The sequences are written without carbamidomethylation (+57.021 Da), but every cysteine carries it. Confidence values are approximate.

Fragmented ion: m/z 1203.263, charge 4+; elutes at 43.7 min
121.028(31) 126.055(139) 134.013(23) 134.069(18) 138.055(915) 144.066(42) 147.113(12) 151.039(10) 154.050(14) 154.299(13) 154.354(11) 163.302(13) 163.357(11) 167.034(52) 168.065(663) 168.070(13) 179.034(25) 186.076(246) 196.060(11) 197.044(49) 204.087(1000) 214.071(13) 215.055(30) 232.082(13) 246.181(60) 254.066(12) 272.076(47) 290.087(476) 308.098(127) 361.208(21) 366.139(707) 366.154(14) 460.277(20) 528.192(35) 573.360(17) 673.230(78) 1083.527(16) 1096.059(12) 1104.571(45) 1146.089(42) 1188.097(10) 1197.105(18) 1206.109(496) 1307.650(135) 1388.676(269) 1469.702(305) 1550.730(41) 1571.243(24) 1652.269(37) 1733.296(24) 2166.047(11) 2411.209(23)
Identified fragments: 147.113 is y1, 246.181 is y2, 361.208 is y3, 460.277 is y4, 573.360 is y5, 138.055 is HexNAc fragment, 144.066 is HexNAc fragment, 168.065 is HexNAc-2H2O, 186.076 is HexNAc-H2O, 204.087 is HexNAc, 290.087 is NeuGc-H2O, 308.098 is NeuGc, 366.139 is HexHexNAc, 528.192 is Hex2HexNAc, 1104.571 is Y0^2+, 1206.109 is Y1^2+, 1307.650 is Y2^2+, 1388.676 is Y3^2+, 1469.702 is Y4^2+, 1550.730 is Y5^2+, 2411.209 is Y1
Proposed sequence: IN(+2601.89)VSYTGERPSSNMVIVDVK
Assignment confidence: 90%
Modifications: an N-glycan of composition HexNAc5Hex6NeuGc2 on N2; Elemental formula: C193H317N33O105S; Calculated mass: 4809.0201 Da; Bond coverage: 5 of 19; Source protein: Pregnancy zone protein (Pzp, Q61838); Protein positions: 1384-1403; Measured neutral mass: 4809.023 Da; Residues the ladder does not order: I1-V15

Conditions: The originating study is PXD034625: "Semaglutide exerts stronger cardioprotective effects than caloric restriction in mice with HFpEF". The sample was obtained from Mus musculus. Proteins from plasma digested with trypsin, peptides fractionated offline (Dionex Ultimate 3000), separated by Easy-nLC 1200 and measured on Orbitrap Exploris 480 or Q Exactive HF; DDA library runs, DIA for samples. Conditions of this sample: material: blood plasma. Proteins were subjected to digestion with trypsin. Which fragmentation method? HCD.